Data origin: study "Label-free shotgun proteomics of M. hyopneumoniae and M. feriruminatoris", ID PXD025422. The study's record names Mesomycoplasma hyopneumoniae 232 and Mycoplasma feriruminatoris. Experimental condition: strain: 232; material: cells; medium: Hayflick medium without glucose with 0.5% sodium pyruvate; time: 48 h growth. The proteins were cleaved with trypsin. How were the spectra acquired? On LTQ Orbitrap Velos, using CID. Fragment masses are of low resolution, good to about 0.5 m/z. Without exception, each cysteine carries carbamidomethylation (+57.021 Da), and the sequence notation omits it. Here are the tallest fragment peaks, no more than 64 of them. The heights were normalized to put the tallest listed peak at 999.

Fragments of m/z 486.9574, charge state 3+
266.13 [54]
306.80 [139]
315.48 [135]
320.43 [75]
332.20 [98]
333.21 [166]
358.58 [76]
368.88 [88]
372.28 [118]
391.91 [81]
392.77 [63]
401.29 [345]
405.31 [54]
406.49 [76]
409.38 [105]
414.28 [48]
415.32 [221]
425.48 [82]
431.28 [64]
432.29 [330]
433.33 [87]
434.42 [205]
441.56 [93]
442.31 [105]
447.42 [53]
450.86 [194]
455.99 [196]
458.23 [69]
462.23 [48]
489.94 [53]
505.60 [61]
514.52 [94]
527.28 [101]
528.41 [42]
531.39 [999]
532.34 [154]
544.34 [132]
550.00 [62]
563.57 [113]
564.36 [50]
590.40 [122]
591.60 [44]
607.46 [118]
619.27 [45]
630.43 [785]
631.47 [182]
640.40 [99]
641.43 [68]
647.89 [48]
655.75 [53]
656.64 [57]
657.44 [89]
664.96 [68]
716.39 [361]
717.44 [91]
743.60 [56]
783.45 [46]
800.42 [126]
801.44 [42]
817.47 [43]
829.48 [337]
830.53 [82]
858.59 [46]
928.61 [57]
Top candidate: KTSNIGDIVVVSVK (confidence 0.99)
Mods: none | Calculated mass: 1457.8453 Da | Bonds covered: 9 of 13 | Protein: Large ribosomal subunit protein uL14 (rplN, Q601K4) | Location: 31-44 | Precursor neutral mass: 1457.850 Da | Residues whose order the peaks leave open: K1-N4, V13-K14
Assigned peaks:
mz,ion
333.21,y3
372.28,y7(2+)
415.32,b8(2+) or y4-NH3
431.28,b4
432.29,y4
433.33,y4 M+1
455.99,b9-H2O(2+)
458.23,y9(2+)
514.52,b10(2+)
527.28,b5-NH3
528.41,b5-NH3 M+1
531.39,y5
532.34,y5 M+1
544.34,b5
607.46,b12(2+)
630.43,y6
631.47,y6 M+1
716.39,b7
717.44,b7 M+1
743.60,y7
829.48,b8
830.53,b8 M+1
858.59,y8
928.61,b9